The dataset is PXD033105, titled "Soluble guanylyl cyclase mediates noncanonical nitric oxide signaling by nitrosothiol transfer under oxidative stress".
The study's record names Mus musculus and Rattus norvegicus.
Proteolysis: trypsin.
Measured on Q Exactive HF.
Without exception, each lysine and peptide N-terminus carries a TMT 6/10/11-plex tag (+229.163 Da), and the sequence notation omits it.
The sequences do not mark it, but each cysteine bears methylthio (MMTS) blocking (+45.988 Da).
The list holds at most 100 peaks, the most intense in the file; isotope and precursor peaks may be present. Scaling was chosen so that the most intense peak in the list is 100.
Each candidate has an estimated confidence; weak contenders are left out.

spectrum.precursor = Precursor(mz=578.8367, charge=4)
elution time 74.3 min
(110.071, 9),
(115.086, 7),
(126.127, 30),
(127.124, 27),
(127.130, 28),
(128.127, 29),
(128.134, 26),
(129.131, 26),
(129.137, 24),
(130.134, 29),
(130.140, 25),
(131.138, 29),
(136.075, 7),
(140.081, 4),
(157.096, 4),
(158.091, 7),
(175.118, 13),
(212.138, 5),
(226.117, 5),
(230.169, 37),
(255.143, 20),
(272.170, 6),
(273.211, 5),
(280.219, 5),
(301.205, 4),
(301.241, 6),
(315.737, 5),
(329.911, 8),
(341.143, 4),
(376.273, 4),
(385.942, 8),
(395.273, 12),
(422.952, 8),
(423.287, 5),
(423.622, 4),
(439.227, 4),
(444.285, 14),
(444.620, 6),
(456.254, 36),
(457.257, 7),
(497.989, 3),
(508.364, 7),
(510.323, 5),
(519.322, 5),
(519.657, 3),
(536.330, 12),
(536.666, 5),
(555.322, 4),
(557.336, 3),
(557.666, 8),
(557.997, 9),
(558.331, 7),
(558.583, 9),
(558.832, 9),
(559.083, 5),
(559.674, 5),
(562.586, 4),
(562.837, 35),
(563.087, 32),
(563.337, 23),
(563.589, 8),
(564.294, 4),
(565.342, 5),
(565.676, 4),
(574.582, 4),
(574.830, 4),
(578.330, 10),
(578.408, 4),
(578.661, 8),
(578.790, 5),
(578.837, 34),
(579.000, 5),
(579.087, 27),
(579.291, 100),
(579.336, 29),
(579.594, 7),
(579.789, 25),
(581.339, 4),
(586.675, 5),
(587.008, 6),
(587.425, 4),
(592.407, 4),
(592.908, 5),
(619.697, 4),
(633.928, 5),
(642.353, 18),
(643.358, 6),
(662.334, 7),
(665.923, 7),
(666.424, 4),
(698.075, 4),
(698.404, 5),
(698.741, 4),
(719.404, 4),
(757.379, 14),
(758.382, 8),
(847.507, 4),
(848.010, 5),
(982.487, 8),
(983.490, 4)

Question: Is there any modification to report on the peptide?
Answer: Yes. Modification entry: oxidation on M6.

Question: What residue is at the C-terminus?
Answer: Arginine (R).

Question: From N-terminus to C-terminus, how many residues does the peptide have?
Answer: 15 residues in total.

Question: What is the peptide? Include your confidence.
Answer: KAKPAM(ox)PQDSVPSPR
Est. probability: 0.99

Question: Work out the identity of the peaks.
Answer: 126.127 reporter ion, 127.124 reporter ion, 127.130 reporter ion, 128.127 reporter ion, 128.134 reporter ion, 129.131 reporter ion, 129.137 reporter ion, 130.134 reporter ion, 130.140 reporter ion, 131.138 reporter ion, 158.091 y1-NH3, 175.118 y1, 230.169 tag ion, 255.143 y2-NH3, 272.170 y2, 341.143 PQD internal, 395.273 b5 3+, 439.227 y4-NH3, 444.285 b6 3+, 444.620 b6 3+ iso1, 456.254 y4, 457.257 y4 iso1, 508.364 b3 2+, 519.322 b8 3+, 519.657 b8 3+ iso1, 555.322 y5, 557.666 b9 3+, 557.997 b9 3+ iso1, 558.331 b9 3+ iso2, 562.837 p-CH4SO 4+, 563.087 p-CH4SO 4+ iso1, 563.337 p-CH4SO 4+ iso2, 563.589 p-CH4SO 4+ iso3, 574.582 p-NH3 4+, 574.830 p-NH3 4+ iso1, 578.837 p 4+, 579.087 p 4+ iso1, 579.336 p 4+ iso2, 586.675 b10 3+, 587.008 b10 3+ iso1, 587.425 b1, 592.407 b5 2+, 592.908 b5 2+ iso1, 619.697 b11 3+, 642.353 y6, 643.358 y6 iso1, 665.923 b6 2+, 666.424 b6 2+ iso1, 757.379 y7, 758.382 y7 iso1, 982.487 y9, 983.490 y9 iso1

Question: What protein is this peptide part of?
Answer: ATP-citrate synthase (Acly, P16638, Rattus norvegicus), residues 468 to 482 (shared; other genes: 1).

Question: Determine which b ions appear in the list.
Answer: b1, b3, b5, b6, b8, b9, b10 and b11.